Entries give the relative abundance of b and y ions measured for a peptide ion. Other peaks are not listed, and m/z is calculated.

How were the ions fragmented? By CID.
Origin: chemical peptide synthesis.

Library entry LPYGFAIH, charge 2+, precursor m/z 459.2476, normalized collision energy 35
156.077 70 y1
211.144 70 b2
340.198 30 y3
354.179 140 y6++
374.207 40 b3
402.706 999 y7++
431.229 20 b4
487.266 40 y4
544.288 130 y5
649.334 30 b6
707.351 250 y6
762.419 80 b7
804.404 60 y7

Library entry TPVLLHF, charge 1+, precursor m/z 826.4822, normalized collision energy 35
298.176 32 b3
303.145 580 y2
411.260 210 b4
416.229 210 y3
524.344 435 b5
529.313 322 y4
628.382 145 y5
661.403 999 b6
725.434 113 y6

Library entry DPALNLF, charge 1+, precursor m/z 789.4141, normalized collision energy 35
284.124 60 b3
393.213 20 y3
397.208 90 b4
506.297 30 y4
511.251 170 b5
624.335 999 b6
674.387 10 y6

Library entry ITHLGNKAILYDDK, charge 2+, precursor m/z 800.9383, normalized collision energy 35
262.140 150 y2
352.198 170 b3
377.167 130 y3
418.243 10 b8++
465.282 110 b4
474.785 10 b9++
522.303 70 b5
531.327 40 b10++
540.230 270 y4
612.859 60 b11++
625.343 60 y11++
636.346 80 b6
653.314 380 y5
670.372 110 b12++
693.872 999 y12++
727.886 210 b13++
744.396 210 y13++
764.441 140 b7
766.398 140 y6
835.478 70 b8
837.435 170 y7
948.562 390 b9
965.530 100 y8
1061.647 340 b10
1079.573 90 y9
1136.595 729 y10
1224.710 240 b11
1249.679 290 y11
1339.737 410 b12
1386.738 40 y12
1454.764 110 b13

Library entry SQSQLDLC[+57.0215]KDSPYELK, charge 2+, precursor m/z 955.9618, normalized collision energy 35
303.130 20 b3
389.239 70 y3
431.188 30 b4
490.258 20 y8++
530.758 30 b9++
544.273 110 b5
552.303 60 y4
570.274 20 y9++
588.272 10 b10++
626.816 50 y10++
631.788 50 b11++
649.356 360 y5
659.299 190 b6
680.314 20 b12++
684.329 20 y11++
736.388 999 y6
740.871 120 y12++
761.846 40 b13++
772.384 120 b7
804.901 120 y13++
826.367 170 b14++
848.417 619 y14++
851.415 410 y7
882.909 240 b15++
912.446 120 y15++
932.414 160 b8
979.509 220 y8
1060.509 50 b9
1139.540 460 y9
1175.536 709 b10
1252.624 559 y10
1262.568 350 b11
1359.621 10 b12
1367.651 490 y11
1480.735 210 y12
1522.684 90 b13
1608.794 40 y13
1651.727 250 b14
1695.826 60 y14
1764.811 50 b15

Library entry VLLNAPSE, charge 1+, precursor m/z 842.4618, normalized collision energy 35
326.244 10 b3
332.145 330 y3
403.182 170 y4
440.287 50 b4
511.324 999 b5
517.225 110 y5
608.377 30 b6
630.309 200 y6
695.409 70 b7
743.393 10 y7

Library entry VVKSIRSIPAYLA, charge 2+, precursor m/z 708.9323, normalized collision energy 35
366.202 20 y3
414.271 20 b4
445.758 130 y8++
490.816 20 b9++
502.300 20 y9++
526.335 40 b10++
527.355 20 b5
534.292 519 y5
545.816 10 y10++
607.866 999 b11++
609.864 330 y11++
647.376 50 y6
659.398 60 y12++
664.408 789 b12++
683.456 70 b6
734.408 20 y7
770.488 30 b7
883.572 939 b8
890.509 40 y8
980.625 30 b9
1003.594 40 y9
1051.662 130 b10
1090.625 150 y10
1214.726 150 b11
1218.720 40 y11

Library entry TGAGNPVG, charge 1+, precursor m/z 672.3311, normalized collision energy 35
230.114 25 b3
272.160 537 y3
287.135 25 b4
386.203 87 y4
401.178 999 b5
443.225 37 y5
498.231 150 b6
514.262 125 y6
571.283 25 y7
597.299 824 b7

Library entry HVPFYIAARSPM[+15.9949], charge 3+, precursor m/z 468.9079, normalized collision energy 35
237.135 20 b2
263.106 60 y2
289.142 20 y5++
322.663 100 b5++
324.660 460 y6++
334.187 20 b3
350.138 70 y3
379.205 999 b6++
381.202 270 y7++
414.724 849 b7++
450.242 260 b8++
462.734 70 y8++
481.256 70 b4
506.239 150 y4
528.293 240 b9++
536.268 10 y9++
571.809 200 b10++
577.276 919 y5
584.795 30 y10++
620.335 30 b11++
644.319 769 b5
648.313 689 y6
757.403 280 b6
761.397 40 y7
828.440 20 b7

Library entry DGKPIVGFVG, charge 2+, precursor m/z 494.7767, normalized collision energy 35
175.108 40 y2
301.151 40 b3
379.198 40 y4
407.727 190 b8++
457.261 999 b9++
478.266 30 y5
511.287 30 b5
610.356 90 b6
667.377 40 b7
688.403 60 y7
814.446 350 b8
816.498 10 y8

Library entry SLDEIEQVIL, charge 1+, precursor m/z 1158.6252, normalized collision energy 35
472.313 10 y4
558.277 40 b5
601.356 10 y5
687.320 20 b6
714.440 40 y6
815.378 120 b7
914.447 999 b8
1027.531 839 b9

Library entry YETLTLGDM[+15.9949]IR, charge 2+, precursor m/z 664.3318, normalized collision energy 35
288.203 30 y2
293.113 130 b2
360.689 130 y6++
394.161 90 b3
411.213 40 y7++
435.238 60 y3
467.755 20 y8++
507.245 80 b4
518.279 100 y9++
550.265 170 y4
582.800 40 y10++
607.287 999 y5
608.293 330 b5
720.371 390 y6
721.377 290 b6
778.398 30 b7
821.419 659 y7
893.425 20 b8
934.503 130 y8
1035.550 290 y9
1040.460 20 b9
1153.545 100 b10